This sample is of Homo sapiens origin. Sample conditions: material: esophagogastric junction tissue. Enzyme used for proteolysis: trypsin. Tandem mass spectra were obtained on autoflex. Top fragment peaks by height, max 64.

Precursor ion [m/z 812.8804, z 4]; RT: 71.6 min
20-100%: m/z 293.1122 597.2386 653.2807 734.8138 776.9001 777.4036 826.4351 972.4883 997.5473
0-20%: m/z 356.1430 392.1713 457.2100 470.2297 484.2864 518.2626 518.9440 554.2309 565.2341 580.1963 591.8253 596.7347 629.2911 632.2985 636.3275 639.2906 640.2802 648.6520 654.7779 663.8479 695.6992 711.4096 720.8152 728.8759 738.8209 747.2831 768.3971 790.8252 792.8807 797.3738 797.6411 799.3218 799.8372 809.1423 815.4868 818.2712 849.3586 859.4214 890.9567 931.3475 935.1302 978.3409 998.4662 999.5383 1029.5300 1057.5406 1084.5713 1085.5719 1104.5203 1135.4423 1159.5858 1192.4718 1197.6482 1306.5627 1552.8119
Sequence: MGEDM[Oxidation]HTIGFGIYEVPEELSGQTNIHLSK
Probability correct: 50%
Other candidates: M[Oxidation]GEDMHTIGFGIYEVPEELSGQTNIHLSK, probability 50%
Fragment matches for the first candidate: 484.29 y4 | 711.41 y6 | 997.55 y9 | 1084.57 y10 | 1197.65 y11 | 663.85 y12^2+ | 1552.81 y14 | 776.90 y14^2+ | 518.26 y14^3+ | 826.44 y15^2+ | 890.96 y16^2+ | 972.49 y17^2+ | 648.65 y17^3+ | 1057.54 y19^2+ | 1159.59 y21^2+ | 818.27 b7 | 931.35 b8 | 1135.44 b10 | 1192.47 b11 | 596.73 b11^2+ | 653.28 b12^2+ | 734.81 b13^2+ | 799.32 b14^2+ | 768.40 y14-NH3^2+ | 293.11 int(YE) | 356.14 int(PEE) | 777.40 y14^2+ M+1 | 1085.57 y10 M+1